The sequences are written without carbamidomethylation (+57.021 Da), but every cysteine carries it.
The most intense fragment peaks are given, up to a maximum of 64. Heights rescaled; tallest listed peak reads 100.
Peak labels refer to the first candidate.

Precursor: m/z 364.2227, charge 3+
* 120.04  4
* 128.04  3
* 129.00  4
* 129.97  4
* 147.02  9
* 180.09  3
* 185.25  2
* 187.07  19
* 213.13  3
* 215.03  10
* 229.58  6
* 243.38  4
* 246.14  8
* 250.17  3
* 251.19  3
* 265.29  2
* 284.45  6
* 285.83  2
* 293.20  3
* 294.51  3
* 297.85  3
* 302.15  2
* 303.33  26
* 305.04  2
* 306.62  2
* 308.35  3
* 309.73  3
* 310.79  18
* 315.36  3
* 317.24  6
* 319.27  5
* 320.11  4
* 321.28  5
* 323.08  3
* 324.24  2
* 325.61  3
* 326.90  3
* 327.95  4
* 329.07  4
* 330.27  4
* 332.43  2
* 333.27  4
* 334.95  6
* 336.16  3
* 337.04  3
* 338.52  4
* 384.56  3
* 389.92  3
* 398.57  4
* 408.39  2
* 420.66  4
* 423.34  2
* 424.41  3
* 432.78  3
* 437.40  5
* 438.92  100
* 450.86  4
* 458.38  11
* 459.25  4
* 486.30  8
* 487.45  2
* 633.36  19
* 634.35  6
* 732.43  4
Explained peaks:
F immonium	120.04
y1	147.02
y2	246.14
y5^2	303.33
y4	458.38
y4 M+1	459.25
b4	486.30
b4 M+1	487.45
b5	633.36
b5 M+1	634.35
b6	732.43
Match: DKIEFVIVK
Confidence: 98%
Modifications: none | Intensity explained: 24% | Bonds covered: 5 of 8 | Organism: Schizosaccharomyces pombe | Order not shown by the fragments: D1-E4

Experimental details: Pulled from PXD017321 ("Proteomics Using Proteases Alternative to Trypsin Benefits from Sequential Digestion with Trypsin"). This one is from Schizosaccharomyces pombe OY26. Sample details: strain: oy26; material: whole cell lysate; extract: in-gel digest with AspN. Enzyme: Asp-N. How were the spectra acquired? On LTQ Orbitrap Elite, using CID. Fragment tolerance: 0.5 m/z.